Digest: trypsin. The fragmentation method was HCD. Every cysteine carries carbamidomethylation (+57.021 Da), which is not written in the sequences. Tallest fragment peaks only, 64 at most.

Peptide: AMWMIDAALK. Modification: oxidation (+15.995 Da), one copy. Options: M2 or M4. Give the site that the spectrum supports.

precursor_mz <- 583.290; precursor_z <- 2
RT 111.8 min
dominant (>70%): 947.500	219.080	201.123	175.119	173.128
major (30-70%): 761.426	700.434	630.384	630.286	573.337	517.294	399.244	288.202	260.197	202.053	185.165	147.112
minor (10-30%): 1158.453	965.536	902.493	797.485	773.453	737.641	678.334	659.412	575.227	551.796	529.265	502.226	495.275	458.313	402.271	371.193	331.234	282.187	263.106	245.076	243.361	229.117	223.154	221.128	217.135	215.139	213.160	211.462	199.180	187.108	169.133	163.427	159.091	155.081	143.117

The site is M2: AM[Oxidation]WMIDAALK. b2 at 219.080, y7 at 761.426 and y8 at 947.500: consistent with M2, not with M4.

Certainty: very strong
Peak identities: y1 147.112, b2-CH4SO 155.081, imm W 159.091, b2 219.080, y2 260.197, y3 331.234, int. IDAA 371.193, y4 402.271, y5 517.294, y6 630.384, y7 761.426, y8 947.500